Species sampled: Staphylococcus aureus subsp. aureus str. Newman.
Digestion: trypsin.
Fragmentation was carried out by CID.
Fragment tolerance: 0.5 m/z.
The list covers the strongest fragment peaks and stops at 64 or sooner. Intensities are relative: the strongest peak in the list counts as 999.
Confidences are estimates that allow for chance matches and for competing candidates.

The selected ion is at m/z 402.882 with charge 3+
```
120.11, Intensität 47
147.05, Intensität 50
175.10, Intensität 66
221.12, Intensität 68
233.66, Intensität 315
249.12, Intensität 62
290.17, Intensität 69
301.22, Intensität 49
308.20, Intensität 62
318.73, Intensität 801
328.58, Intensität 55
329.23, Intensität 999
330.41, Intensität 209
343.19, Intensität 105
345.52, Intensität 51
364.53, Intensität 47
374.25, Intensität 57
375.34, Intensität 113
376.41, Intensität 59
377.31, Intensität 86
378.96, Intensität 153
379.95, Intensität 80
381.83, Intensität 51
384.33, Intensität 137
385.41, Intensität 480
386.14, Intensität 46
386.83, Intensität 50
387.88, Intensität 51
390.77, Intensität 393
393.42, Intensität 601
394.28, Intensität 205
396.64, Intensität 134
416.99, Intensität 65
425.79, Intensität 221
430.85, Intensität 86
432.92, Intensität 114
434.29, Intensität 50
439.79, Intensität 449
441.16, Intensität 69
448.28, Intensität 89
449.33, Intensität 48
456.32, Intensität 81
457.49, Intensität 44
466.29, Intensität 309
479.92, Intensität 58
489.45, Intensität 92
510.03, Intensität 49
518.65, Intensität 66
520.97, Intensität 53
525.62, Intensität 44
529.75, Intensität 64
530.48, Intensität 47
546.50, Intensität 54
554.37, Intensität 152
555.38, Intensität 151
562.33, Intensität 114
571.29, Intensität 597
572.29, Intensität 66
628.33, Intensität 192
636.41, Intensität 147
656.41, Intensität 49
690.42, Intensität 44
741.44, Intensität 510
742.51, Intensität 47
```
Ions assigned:
* 175.10 = y1 +R
* 329.23 = y3 +PG
* 466.29 = y4 +H
* 233.66 = y4^2+
* 290.17 = y5^2+ +L
* 636.41 = y6 +G
* 318.73 = y6^2+
* 432.92 = y8^2+ +ID
* 343.19 = b3 +RAD
* 456.32 = b4 +I
* 571.29 = b5 +D
* 628.33 = b6 +G
* 741.44 = b7 +L
* 439.79 = b8^2+ +H
* 448.28 = y4-H2O
* 562.33 = y5-NH3
* 430.85 = b8-H2O^2+
* 572.29 = b5 iso1
* 742.51 = b7 iso1
Rank 1: RADIDGLHPGR [secure]
Mods: none | Molecular formula: C50H83N19O16 | Share of listed intensity explained: 52% | Backbone bonds with an ion: 7 of 10 | Measured neutral mass: 1205.624 Da | Residues the ladder does not order: R1-D3, P9-G10